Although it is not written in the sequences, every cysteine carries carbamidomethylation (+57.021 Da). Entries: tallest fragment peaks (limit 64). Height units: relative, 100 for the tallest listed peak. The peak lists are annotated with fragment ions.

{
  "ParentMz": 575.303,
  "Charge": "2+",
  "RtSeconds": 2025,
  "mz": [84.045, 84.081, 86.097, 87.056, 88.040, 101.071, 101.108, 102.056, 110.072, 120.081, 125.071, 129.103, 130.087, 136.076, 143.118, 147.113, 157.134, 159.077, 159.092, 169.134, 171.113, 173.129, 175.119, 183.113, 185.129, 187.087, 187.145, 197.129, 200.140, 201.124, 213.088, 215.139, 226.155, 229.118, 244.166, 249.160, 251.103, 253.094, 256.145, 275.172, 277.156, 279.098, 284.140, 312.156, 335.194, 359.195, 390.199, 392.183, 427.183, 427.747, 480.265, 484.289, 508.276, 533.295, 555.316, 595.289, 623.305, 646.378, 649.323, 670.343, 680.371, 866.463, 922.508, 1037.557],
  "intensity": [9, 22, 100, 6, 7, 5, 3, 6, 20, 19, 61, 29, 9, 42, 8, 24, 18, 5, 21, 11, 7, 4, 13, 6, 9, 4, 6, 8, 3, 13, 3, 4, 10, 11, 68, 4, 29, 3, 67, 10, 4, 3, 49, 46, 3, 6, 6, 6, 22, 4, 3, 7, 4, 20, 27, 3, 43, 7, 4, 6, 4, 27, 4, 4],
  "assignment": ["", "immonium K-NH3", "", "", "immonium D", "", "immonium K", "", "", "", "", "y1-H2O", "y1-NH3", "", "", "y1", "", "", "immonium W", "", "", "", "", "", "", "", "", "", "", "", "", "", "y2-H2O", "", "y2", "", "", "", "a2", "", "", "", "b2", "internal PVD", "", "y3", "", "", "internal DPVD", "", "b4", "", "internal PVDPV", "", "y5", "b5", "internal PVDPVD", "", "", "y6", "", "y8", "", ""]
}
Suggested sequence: PWPVDPVDPK
Assignment confidence: high
Modifications: none; Chemical formula: C55H80N12O15; Bonds covered: 6 of 9; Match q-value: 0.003; Source protein: Vitellogenin B (A0A4Y5R7W2); Cleavage: one end was not made by the enzyme; Residues whose order the peaks leave open: P1-W2, P3-V4, P6-V7

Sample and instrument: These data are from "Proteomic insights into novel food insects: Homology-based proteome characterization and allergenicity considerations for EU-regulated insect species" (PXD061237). The sample: material: dried whole insect powder. The protease here was trypsin. These spectra were measured on Q Exactive HF.